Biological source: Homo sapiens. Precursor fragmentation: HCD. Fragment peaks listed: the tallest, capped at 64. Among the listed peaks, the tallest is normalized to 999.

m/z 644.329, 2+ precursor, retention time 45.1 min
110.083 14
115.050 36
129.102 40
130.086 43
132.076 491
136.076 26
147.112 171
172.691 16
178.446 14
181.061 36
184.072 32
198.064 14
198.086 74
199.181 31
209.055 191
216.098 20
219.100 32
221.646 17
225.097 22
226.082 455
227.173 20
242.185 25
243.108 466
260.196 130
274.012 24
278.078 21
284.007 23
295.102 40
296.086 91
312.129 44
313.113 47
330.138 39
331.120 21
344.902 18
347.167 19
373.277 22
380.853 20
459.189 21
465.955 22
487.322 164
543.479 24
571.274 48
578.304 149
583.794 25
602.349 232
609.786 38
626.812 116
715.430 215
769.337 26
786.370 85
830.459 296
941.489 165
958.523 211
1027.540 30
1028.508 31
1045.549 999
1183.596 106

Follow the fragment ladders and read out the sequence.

Precursor m/z 644.329 at 2+ works out to 1286.643 Da neutral mass.

y fragments, read from the C-terminus, starting with one water and one proton (19.018):
y1 147.112: +128.094 = K
y2 260.196: +113.084 = L/I
y3 373.277: +113.081 = L/I
y4 487.322: +114.045 = N
y5 602.349: +115.027 = D
y6 715.430: +113.081 = L/I
y7 830.459: +115.029 = D
y8 958.523: +128.064 = Q
y9 1045.549: +87.026 = S
Last y ion to whole peptide (MH+): 242.10 = possibly N + Q (order not shown)

b ladder as read from the N-terminus, with a proton (1.007) as the base:
b2 243.108: +242.101 = possibly N + Q (order not shown)
b3 330.138: +87.030 = S

Reading, N- to C-terminus: <242.101>SQDLDNLLK (unresolved stretches are given as masses). Read L as L or I.

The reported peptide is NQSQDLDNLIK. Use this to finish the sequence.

242.101 = NQ (calculated 242.102)
Its calculated mass is 1286.647 Da, and the precursor gives 1286.643.

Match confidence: high
Matched peaks: 147.112 [y1 +K], 260.196 [y2 +I], 373.277 [y3 +L], 487.322 [y4 +N], 602.349 [y5 +D], 715.430 [y6 +L], 830.459 [y7 +D], 958.523 [y8 +Q], 1045.549 [y9 +S], 243.108 [b2 +NQ], 330.138 [b3 +S], 129.102 [y1-H2O], 130.086 [y1-NH3], 242.185 [y2-H2O], 941.489 [y8-NH3], 1027.540 [y9-H2O], 578.304 [y10-H2O^2], 225.097 [b2-H2O], 226.082 [b2-NH3], 312.129 [b3-H2O], 313.113 [b3-NH3], 198.086 [int. QS-H2O], 199.181 [int. LI-CO], 216.098 [int. QS], 227.173 [int. LI]